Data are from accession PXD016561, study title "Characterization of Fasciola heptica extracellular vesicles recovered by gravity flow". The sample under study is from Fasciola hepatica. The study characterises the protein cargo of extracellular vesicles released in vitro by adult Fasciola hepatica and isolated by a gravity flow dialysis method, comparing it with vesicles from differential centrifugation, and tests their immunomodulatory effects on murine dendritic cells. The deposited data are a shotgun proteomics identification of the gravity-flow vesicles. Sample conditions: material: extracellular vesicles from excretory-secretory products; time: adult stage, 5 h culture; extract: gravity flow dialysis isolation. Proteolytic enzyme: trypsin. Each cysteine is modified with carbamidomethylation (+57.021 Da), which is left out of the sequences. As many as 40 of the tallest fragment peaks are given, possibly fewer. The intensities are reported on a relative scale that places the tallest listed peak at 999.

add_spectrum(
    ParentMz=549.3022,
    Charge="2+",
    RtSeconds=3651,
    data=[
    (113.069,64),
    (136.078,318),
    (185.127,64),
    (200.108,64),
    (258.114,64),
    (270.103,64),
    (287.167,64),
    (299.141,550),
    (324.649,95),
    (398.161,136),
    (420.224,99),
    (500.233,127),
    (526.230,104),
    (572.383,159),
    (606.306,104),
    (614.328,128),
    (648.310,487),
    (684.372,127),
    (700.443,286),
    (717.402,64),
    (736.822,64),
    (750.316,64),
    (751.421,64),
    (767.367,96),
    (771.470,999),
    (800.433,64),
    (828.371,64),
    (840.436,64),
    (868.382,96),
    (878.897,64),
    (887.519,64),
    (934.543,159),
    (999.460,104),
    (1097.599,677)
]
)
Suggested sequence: YYAQLQLAK
Est. probability: 0.99
PTMs: none
Formula: C52H80N12O14
Precursor mass error: -1.7 ppm
Bond coverage: 5 of 8
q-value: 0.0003
From protein: Pcd6 interacting protein (D915_001963, A0A4E0S286)
Protein positions: 71-79
Assigned peaks: 572.38 (y5) | 700.44 (y6) | 771.47 (y7) | 934.54 (y8) | 526.23 (b4) | 767.37 (b6) | 299.14 (a2) | 1097.60 (precursor) | 136.08 (immonium Y)